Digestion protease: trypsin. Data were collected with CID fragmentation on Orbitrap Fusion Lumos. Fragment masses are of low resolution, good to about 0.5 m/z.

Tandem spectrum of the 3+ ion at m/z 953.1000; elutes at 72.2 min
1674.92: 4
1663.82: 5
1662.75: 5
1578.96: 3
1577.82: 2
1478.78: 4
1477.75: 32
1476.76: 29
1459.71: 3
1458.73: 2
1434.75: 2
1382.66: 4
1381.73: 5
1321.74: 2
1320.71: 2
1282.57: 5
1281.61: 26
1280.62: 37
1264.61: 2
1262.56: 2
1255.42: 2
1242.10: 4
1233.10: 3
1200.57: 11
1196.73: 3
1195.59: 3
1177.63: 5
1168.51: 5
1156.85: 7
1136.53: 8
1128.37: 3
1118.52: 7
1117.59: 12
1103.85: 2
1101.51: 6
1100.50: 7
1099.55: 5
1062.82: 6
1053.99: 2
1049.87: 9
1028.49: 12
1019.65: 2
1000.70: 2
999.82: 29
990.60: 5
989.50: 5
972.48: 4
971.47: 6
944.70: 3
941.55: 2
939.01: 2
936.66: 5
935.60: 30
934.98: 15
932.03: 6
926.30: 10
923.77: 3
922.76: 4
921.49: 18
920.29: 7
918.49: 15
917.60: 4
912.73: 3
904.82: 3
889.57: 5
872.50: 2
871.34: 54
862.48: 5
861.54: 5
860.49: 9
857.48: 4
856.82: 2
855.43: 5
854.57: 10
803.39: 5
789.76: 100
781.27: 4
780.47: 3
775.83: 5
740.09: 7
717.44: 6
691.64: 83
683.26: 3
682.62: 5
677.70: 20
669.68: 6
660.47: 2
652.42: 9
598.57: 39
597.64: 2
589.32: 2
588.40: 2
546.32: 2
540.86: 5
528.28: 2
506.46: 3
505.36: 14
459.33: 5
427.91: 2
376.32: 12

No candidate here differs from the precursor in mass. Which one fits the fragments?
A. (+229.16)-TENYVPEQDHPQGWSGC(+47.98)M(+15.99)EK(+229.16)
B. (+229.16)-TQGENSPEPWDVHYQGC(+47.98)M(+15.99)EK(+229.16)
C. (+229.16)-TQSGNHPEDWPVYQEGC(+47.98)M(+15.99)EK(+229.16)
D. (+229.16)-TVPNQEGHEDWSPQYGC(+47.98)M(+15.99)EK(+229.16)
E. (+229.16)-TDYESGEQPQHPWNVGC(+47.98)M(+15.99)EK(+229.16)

(+229.16)-TQSGNHPEDWPVYQEGC(+47.98)M(+15.99)EK(+229.16), candidate C. Per candidate, the matched b and y ions number 9 for A, 10 for B, 31 for C, 9 for D and 8 for E.

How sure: probable, 90%
Ion assignments:
376.32 → y1
459.33 → b2
505.36 → y2
506.46 → y2 isotope
540.86 → b8++
546.32 → b3
598.57 → b9++
652.42 → y3
691.64 → b10++
717.44 → b5
740.09 → b11++
789.76 → b12++
803.39 → y4
854.57 → b6
855.43 → b6 isotope
860.49 → y5
861.54 → y5 isotope
871.34 → b13++
889.57 → y12++
926.30 → b14-H2O++
934.98 → b14++
971.47 → y6-H2O
989.50 → y6
999.82 → b15++
1099.55 → y7-H2O
1100.50 → y7-NH3
1101.51 → y7-NH3 isotope
1117.59 → y7
1118.52 → y7 isotope
1195.59 → b9
1280.62 → y8
1281.61 → y8 isotope
1381.73 → b10
1382.66 → b10 isotope
1458.73 → y10-H2O
1459.71 → y10-NH3
1476.76 → y10
1477.75 → y10 isotope
1577.82 → b12
1662.75 → y11
1663.82 → y11 isotope